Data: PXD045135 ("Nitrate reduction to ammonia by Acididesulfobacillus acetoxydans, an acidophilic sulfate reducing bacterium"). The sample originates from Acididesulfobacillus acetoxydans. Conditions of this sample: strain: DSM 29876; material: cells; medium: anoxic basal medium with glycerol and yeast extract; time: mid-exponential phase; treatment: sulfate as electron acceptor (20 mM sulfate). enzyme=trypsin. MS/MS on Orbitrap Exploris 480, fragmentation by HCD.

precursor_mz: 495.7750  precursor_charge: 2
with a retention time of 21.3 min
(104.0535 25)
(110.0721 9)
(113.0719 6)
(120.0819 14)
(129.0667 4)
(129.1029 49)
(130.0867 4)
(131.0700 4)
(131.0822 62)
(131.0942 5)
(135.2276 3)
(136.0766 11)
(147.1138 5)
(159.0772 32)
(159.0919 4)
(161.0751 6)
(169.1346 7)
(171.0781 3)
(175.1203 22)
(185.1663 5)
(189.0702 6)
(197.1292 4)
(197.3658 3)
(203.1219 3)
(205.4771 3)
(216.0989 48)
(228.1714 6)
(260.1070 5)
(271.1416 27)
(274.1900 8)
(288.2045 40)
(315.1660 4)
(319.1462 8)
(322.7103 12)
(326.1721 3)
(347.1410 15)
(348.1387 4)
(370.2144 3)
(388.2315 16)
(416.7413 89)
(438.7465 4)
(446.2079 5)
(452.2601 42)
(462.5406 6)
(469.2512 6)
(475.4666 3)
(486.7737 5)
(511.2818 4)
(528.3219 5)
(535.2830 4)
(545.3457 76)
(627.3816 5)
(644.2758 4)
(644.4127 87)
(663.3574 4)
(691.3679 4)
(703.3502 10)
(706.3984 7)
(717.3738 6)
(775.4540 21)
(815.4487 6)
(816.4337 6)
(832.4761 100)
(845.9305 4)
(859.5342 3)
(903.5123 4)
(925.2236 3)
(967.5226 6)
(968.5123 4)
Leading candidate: SAGMVKELR, 0.99
Molecular formula: C41H75N13O13S
Monoisotopic mass: 989.5328 Da
Share of listed intensity explained: 75%
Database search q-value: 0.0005
Source protein: Elongation factor Ts (tsf, A0A8S0WQD7)
Residues: 5-13
Interpreted peaks: 104.0535 -> imm(M), 129.0667 -> int AG, 131.0822 -> a(2), 159.0772 -> b(2), 161.0751 -> int GM-CO, 175.1203 -> y(1), 189.0702 -> int GM, 216.0989 -> b(3), 228.1714 -> int VK, 260.1070 -> int AGM, 288.2045 -> y(2), 319.1462 -> a(4), 322.7103 -> y(5)^2, 347.1410 -> b(4), 388.2315 -> y(6)^2, 416.7413 -> y(7)^2, 446.2079 -> b(5), 452.2601 -> y(8)^2, 486.7737 -> prec-H2O^2, 528.3219 -> y(4)-NH3, 545.3457 -> y(4), 627.3816 -> y(5)-NH3, 644.4127 -> y(5), 703.3502 -> b(7), 775.4540 -> y(6), 815.4487 -> y(7)-NH3, 816.4337 -> b(8), 832.4761 -> y(7), 903.5123 -> y(8)